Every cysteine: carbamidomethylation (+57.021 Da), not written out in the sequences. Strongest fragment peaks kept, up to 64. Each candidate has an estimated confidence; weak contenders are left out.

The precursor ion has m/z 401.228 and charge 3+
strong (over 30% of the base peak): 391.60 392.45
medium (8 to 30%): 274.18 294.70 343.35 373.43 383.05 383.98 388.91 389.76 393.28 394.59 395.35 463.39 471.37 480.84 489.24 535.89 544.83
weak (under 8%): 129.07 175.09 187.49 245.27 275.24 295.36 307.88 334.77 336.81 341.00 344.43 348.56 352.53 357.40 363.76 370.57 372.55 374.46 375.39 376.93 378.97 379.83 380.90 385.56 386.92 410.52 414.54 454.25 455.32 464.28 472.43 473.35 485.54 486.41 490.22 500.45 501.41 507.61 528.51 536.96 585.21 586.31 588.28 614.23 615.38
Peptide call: IKDQEVDVKK
Certainty: 90%
Modified residues: none
Chemical formula: C52H92N14O18
Explained intensity: 18%
Precursor neutral mass: 1200.662 Da
Residues whose order the peaks leave open: D3-E5, D7-K10
Labelled peaks: 294.70 [y5++], 471.37 [y4-H2O+], 472.43 [y4-H2O+ isotope], 480.84 [y8++], 489.24 [y4+], 490.22 [y4+ isotope], 535.89 [y9-H2O++], 544.83 [y9++]

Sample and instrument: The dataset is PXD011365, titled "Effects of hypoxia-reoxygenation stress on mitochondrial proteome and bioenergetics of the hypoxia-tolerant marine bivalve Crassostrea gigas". The biological source of the sample is Magallana gigas. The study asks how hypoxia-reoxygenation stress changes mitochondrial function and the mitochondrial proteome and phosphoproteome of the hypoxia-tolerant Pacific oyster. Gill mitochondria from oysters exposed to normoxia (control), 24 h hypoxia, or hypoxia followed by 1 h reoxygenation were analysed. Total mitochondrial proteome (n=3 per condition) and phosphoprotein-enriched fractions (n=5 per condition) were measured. Conditions of this sample: material: gill mitochondria; extract: phosphoprotein-enriched mitochondrial proteins. Proteins were subjected to digestion with trypsin. Fragment masses are of low resolution, good to about 0.5 m/z.